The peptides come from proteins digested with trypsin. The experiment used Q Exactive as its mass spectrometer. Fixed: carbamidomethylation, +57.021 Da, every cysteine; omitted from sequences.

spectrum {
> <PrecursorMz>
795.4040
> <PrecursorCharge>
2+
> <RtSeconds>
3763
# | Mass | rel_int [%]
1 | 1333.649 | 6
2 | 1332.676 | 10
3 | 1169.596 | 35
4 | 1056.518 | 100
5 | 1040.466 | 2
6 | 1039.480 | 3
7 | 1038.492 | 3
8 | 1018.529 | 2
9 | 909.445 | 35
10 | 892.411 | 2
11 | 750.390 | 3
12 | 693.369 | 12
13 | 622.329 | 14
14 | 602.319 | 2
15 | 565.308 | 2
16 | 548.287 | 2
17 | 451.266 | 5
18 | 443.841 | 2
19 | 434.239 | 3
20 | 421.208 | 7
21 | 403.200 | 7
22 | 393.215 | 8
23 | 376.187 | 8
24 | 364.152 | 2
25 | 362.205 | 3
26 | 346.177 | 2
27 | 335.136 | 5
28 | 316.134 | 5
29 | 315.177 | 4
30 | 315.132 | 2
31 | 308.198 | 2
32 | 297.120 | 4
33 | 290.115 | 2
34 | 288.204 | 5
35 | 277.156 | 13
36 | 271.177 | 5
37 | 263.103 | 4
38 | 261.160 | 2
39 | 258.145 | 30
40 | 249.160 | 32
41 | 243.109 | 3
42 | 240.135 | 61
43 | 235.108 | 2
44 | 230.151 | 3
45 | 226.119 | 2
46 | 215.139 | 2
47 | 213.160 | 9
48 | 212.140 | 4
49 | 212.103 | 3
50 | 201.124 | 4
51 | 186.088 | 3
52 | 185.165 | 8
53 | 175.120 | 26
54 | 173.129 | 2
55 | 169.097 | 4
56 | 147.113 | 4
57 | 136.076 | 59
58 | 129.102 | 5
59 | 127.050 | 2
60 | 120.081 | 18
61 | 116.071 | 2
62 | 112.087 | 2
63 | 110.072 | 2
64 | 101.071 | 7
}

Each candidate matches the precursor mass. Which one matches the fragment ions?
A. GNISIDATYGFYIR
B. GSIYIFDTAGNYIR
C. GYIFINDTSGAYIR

B; GSIYIFDTAGNYIR. b and y ions matched in the spectrum: 3 for A, 11 for B and 3 for C.

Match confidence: secure, 99%
What each peak is: {"imm R-NH3": 112.087, "imm F": 120.081, "b2-H2O": 127.050, "imm Y": 136.076, "int. SI-CO": 173.129, "y1": 175.120, "int. SI": 201.124, "a3": 230.151, "int. FD-CO": 235.108, "b3-H2O": 240.135, "int. AGN": 243.109, "int. IY-CO": 249.160, "b3": 258.145, "int. IF": 261.160, "int. FD": 263.103, "y2-NH3": 271.177, "int. IY": 277.156, "y2": 288.204, "int. GNY": 335.136, "int. FDT": 364.152, "int. IFD": 376.187, "a4": 393.215, "b4-H2O": 403.200, "b4": 421.208, "y3-NH3": 434.239, "y3": 451.266, "y4-NH3": 548.287, "y4": 565.308, "y5": 622.329, "y6": 693.369, "y8-NH3": 892.411, "y8": 909.445, "y9-H2O": 1038.492, "y9-NH3": 1039.480, "y9": 1056.518, "y10": 1169.596}